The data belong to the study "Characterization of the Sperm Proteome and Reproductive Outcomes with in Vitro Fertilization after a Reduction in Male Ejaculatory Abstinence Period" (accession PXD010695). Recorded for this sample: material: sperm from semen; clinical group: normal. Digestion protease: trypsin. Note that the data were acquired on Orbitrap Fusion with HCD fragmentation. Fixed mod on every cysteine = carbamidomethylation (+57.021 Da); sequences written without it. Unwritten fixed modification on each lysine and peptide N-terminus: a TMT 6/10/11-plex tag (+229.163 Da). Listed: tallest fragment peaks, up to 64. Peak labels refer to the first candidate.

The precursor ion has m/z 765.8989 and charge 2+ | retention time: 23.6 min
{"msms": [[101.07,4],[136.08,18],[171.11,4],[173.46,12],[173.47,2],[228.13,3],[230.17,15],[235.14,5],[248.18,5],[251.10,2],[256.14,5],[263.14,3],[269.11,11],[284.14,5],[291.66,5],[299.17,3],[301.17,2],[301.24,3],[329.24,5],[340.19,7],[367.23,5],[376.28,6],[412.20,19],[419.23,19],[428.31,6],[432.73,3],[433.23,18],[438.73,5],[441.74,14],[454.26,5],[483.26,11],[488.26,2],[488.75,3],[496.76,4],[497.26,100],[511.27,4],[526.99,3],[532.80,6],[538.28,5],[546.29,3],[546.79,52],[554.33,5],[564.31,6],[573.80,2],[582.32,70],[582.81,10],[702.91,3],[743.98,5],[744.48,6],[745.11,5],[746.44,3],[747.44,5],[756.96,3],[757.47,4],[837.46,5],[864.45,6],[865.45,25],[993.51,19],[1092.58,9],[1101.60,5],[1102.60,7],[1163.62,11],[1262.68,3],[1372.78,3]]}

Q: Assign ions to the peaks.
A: 269.11: y2 +YS, 538.28: y5 +VAV, 367.23: b1 +H, 454.26: b2 +S, 582.32: b3 +Q, 865.45: b5 +PW, 433.23: b5^2+, 993.51: b6 +Q, 497.26: b6^2+, 1092.58: b7 +V, 546.79: b7^2+, 1163.62: b8 +A, 1262.68: b9 +V, 251.10: y2-H2O, 564.31: b3-H2O, 488.26: b6-H2O^2+, 488.75: b6-NH3^2+, 573.80: b8-NH3^2+, 554.33: a3, 837.46: a5, 171.11: internal-VA, 228.13: internal-QV, 235.14: internal-VY-CO, 256.14: internal-PW-CO, 263.14: internal-VY, 284.14: internal-PW, 299.17: internal-QVA, 412.20: internal-QPW, 511.27: internal-PWQV, 101.07: immonium Q, 136.08: immonium Y, 230.17: cleaved tag

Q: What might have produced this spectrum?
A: HSQPWQVAVYS - 0.99